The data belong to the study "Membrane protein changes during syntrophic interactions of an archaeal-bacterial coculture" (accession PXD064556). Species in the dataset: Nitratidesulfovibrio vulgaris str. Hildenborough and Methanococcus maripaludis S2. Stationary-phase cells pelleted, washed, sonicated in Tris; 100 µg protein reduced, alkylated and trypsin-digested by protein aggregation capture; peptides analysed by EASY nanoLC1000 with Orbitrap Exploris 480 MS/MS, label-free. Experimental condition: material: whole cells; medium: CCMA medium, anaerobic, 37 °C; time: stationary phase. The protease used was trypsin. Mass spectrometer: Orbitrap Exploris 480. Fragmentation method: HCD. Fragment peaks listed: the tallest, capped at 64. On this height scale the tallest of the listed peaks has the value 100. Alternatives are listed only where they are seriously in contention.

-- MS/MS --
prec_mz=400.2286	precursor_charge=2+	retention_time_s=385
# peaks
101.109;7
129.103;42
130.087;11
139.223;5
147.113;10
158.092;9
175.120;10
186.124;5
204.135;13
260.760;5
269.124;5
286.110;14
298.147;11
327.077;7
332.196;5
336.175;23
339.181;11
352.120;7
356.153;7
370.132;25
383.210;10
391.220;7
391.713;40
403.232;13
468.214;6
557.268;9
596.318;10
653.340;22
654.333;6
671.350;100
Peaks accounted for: 129.103 y1-H2O+, 391.713 p-NH3++, 653.340 b6+, 204.135 y2+, 130.087 y1-NH3+, 596.318 b5+, 147.113 y1+, 391.220 p-H2O++, 101.109 imm. K, 186.124 y2-H2O+
Putative IDs:
1. TLPHFGK, 0.75